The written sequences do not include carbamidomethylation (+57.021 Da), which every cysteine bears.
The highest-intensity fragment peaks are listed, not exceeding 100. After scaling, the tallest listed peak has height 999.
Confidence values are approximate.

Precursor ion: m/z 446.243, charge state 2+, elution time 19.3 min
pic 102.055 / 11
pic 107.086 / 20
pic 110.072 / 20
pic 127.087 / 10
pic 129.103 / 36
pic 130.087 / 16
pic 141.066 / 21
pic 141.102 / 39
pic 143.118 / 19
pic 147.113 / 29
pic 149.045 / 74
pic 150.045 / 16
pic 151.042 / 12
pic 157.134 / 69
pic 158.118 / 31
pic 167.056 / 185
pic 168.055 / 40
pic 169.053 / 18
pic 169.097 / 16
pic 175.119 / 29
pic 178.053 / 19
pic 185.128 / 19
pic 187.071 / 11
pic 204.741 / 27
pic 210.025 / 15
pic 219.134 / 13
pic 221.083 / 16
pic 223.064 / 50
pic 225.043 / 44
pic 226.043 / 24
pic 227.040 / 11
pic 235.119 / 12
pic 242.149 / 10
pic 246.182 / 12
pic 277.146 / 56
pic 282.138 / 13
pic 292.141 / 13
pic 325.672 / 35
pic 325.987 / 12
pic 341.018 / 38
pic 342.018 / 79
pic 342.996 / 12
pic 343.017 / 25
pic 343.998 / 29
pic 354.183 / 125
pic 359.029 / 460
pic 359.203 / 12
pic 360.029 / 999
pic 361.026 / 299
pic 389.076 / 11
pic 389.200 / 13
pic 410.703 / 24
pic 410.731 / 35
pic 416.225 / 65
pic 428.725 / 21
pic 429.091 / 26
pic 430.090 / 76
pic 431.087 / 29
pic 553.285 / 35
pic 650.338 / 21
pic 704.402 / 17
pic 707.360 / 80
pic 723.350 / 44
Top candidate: ALGPHGPSR (near certain, 99%)
Molecular formula: C38H62N14O11
Theoretical neutral mass: 890.4722 Da
Cleavages seen: 6 of 8
From protein: Isoform 2 of Ribonucleoprotein PTB-binding 1 (RAVER1, Q8IY67-2)
Measured neutral mass: 890.471 Da
Residues whose order the peaks leave open: A1-L2, P7-S8
Fragment matches: 110.072 imm(H), 157.134 a2, 175.119 y1, 185.128 b2, 242.149 b3, 277.146 y5 2+, 325.672 y6 2+, 354.183 y7 2+, 359.203 y3, 416.225 y4, 553.285 y5, 650.338 y6, 707.360 y7

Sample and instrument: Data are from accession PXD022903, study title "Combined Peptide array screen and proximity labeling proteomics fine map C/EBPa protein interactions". Source organism: Homo sapiens. The proteins were cleaved with trypsin. Precursor fragmentation: HCD.